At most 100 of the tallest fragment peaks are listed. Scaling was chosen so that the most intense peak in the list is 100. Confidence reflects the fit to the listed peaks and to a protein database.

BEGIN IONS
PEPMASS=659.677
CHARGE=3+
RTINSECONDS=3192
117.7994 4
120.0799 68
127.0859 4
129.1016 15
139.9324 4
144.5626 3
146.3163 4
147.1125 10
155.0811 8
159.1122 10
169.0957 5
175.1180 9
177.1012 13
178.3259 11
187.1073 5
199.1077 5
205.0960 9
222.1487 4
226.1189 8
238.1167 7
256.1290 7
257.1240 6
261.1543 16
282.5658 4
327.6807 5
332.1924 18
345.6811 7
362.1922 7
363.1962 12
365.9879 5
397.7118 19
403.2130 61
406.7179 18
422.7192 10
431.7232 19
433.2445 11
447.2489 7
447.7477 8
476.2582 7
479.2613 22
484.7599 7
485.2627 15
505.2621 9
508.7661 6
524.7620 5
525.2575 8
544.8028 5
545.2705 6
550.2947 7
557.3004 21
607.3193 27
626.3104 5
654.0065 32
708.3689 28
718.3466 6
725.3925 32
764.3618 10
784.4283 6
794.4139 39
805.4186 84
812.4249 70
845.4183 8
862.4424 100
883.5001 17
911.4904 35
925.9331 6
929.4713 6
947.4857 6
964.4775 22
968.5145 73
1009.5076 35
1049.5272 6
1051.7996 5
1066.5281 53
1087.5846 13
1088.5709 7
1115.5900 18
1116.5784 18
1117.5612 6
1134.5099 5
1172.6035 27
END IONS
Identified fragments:
147.11,y1
261.15,y2
332.19,y3
479.26,y4
550.29,y5
607.32,y6
708.37,y7
805.42,y8
403.21,y8^2
862.44,y9
431.72,y9^2
1009.51,y10
505.26,y10^2
1066.53,y11
557.30,b5
327.68,b6^2
725.39,b7
363.20,b7^2
812.42,b8
406.72,b8^2
911.49,b9
968.51,b10
484.76,b10^2
1115.59,b11
1172.60,b12
129.10,y1-18
345.68,y7-18^2
845.42,y9-17
422.72,y9-18^2
524.76,y11-18^2
525.26,y11-17^2
127.09,b2-17^2
794.41,b8-18
397.71,b8-18^2
447.25,b9-18^2
784.43,a8
883.50,a9
1087.58,a11
654.01,precursor-17^3
155.08,internal-GP
159.11,internal-SV-28
169.10,internal-PA
177.10,internal-GF-28
187.11,internal-SV
199.11,internal-PT
205.10,internal-GF
226.12,internal-GPA
238.12,internal-TGP-18
256.13,internal-TGP
545.27,internal-PTGAFA
120.08,imm. F
Peptide: IRETGPASVGFGPTGAFANK, probability 99%
Modifications: none
Theoretical neutral mass: 1976.0116 Da
Explained intensity: 84%
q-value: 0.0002
Measured neutral mass: 1976.009 Da
Residues the ladder does not order: I1-G5

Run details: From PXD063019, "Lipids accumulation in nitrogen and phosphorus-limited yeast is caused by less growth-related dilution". The study covers Yarrowia lipolytica and Rhodotorula toruloides. Enzyme used for proteolysis: trypsin. Fragmentation technique: HCD.